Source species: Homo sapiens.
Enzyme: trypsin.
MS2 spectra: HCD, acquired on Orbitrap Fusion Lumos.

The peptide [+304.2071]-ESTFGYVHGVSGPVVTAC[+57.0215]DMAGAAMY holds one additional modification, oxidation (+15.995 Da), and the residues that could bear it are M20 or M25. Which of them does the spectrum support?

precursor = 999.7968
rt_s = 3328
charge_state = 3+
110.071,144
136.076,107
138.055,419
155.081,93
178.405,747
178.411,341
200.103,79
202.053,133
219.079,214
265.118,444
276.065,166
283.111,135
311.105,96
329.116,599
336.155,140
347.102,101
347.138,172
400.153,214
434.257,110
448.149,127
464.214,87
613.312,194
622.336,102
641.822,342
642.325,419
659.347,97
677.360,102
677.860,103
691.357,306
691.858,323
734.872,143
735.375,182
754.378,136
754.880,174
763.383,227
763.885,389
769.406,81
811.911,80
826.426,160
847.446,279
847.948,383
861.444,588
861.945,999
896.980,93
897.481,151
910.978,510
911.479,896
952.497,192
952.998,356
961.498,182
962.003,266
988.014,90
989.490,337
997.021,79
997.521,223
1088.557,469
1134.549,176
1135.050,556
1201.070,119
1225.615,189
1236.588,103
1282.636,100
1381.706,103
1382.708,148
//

Modification site M25, peptide [+304.2071]-ESTFGYVHGVSGPVVTAC[+57.0215]DMAGAAM[+15.9949]Y. The site that agrees with y2+ at 329.116 and y3+ at 400.153 is M25 and not M20.

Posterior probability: 99%
Peak labels: 110.071 imm H, 136.076 imm Y, 200.103 internal AGA, 265.118 y2-CH4SO+, 311.105 y2-H2O+, 329.116 y2+, 336.155 y3-CH4SO+, 347.102 internal AC[+57.0215]D, 347.138 internal GAAM[+15.9949], 400.153 y3+, 434.257 b1+, 448.149 internal TAC[+57.0215]D, 464.214 y5-CH4SO+, 613.312 b8++, 622.336 b3+, 641.822 b9++, 642.325 b9++ 13C, 691.357 b10++, 691.858 b10++ 13C, 734.872 b11++, 735.375 b11++ 13C, 754.378 b12-H2O++, 754.880 b12-H2O++ 13C, 763.383 b12++, 763.885 b12++ 13C, 769.406 b4+, 811.911 b13++, 826.426 b5+, 861.444 b14++, 861.945 b14++ 13C, 910.978 b15++, 911.479 b15++ 13C, 952.497 b16-H2O++, 952.998 b16-H2O++ 13C, 961.498 b16++, 962.003 b16++ 13C, 988.014 b17-H2O++, 989.490 b6+, 997.021 b17++, 1088.557 b7+, 1134.549 b19++, 1225.615 b8+, 1282.636 b9+, 1381.706 b10+, 1382.708 b10+ 13C